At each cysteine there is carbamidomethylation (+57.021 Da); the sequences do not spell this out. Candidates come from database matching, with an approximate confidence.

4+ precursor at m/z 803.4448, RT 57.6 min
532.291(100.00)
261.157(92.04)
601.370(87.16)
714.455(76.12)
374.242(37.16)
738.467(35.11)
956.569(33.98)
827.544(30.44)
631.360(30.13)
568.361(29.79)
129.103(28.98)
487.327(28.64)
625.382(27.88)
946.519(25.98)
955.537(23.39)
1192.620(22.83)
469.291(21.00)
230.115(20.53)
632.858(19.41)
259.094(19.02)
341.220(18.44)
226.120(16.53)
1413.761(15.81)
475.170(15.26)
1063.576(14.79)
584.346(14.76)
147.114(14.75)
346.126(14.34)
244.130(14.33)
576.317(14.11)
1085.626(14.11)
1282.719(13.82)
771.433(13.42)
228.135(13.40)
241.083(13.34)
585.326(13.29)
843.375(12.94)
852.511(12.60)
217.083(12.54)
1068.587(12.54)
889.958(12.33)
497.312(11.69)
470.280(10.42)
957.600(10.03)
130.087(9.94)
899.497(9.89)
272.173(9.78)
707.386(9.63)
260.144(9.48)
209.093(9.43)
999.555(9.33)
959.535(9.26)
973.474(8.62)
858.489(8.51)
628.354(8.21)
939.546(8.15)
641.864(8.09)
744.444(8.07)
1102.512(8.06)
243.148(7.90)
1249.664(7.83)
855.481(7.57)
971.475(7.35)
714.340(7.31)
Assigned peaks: y1+ at 147.114, y2+ at 261.157, y3+ at 374.242, y4+ at 487.327, y5+ at 601.370, y6+ at 714.455, y7+ at 827.544, y9+ at 1085.626, b5+ at 469.291, b6+ at 568.361, b7+ at 625.382, b8+ at 738.467, b9+ at 852.511, b10+ at 939.546, b10++ at 470.280, b11+ at 1068.587, b12++ at 585.326, b13+ at 1282.719, b13++ at 641.864, b14+ at 1413.761, b14++ at 707.386, b15++ at 771.433, b17++ at 855.481, b19++ at 955.537, b21++ at 1063.576, b23++ at 1192.620, b27+++ at 946.519, y1-H2O+ at 129.103, y1-NH3+ at 130.087, y2-H2O+ at 243.148, y2-NH3+ at 244.130, y5-NH3+ at 584.346, b12-H2O++ at 576.317, b13-H2O++ at 632.858, int(SE) at 217.083, int(IN) at 228.135, int(EE-H2O) at 241.083, int(EE) at 259.094, int(MK) at 260.144, int(LLN) at 341.220, int(SEE) at 346.126, int(SEEE) at 475.170
Suggested sequence: RAAAVVGINSETIMKPASISEEELLNLINK
Confidence: firm
Modifications: none | Chemical formula: C139H240N38O46S | Error: +5.3 ppm | Backbone bonds with an ion: 21 of 29 | From protein: Bifunctional methylenetetrahydrofolate dehydrogenase/cyclohydrolase, mitochondrial (MTHFD2, P13995) | Location: 90-119 | Precursor neutral mass: 3209.750 Da | Residues whose order the peaks leave open: R1-V5, P16-A17, S18-I19, S20-E21

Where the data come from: The material is from Homo sapiens. For these spectra the fragmentation method was HCD.